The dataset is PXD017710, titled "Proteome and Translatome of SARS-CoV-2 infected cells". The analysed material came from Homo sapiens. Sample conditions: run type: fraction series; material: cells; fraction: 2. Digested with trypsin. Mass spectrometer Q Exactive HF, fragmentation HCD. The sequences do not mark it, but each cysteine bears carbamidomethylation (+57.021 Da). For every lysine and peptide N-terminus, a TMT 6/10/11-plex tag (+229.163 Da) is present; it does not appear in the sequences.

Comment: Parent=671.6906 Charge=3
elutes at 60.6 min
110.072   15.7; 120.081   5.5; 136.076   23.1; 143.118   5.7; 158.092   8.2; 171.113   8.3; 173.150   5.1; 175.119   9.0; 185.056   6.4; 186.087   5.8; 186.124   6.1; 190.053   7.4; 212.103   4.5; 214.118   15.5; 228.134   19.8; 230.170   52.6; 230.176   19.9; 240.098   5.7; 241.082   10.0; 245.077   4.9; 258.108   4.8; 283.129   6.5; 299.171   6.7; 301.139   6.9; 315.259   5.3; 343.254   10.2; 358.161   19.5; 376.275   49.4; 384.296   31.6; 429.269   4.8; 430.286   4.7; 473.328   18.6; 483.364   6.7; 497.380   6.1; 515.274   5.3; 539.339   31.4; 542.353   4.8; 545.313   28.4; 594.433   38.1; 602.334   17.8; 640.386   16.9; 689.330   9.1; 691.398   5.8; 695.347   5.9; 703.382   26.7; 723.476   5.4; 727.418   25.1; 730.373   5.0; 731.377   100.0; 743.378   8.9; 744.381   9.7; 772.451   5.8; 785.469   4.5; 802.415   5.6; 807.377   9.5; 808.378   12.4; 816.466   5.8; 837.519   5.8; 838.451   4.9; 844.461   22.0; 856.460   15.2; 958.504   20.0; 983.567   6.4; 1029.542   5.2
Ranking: {"LSDGEINAQESTYK": "secure, 99%"}
Modified residues: only the fixed ones
Error: +1.6 ppm
Cleavages seen: 13 of 13
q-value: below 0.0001
Species: Homo sapiens
Measured neutral mass: 2012.050 Da
Order not fixed by the main ion series: none
Annotated peaks: y(1) 376.275 | y(2) 539.339 | y(3) 640.386 | y(4) 727.418 | y(5) 856.460 | b(1) 343.254 | b(2) 430.286 | b(3) 545.313 | b(4) 602.334 | b(5) 731.377 | b(6) 844.461 | b(7) 958.504 | b(8) 1029.542 | y(5)-H2O 838.451 | a(1) 315.259 | a(5) 703.382 | a(6) 816.466 | internal NA-CO 158.092 | internal NA 186.087 | internal IN 228.134 | internal QE-H2O 240.098 | internal QE 258.108 | internal INA 299.171 | immonium Y 136.076 | cleaved tag 230.170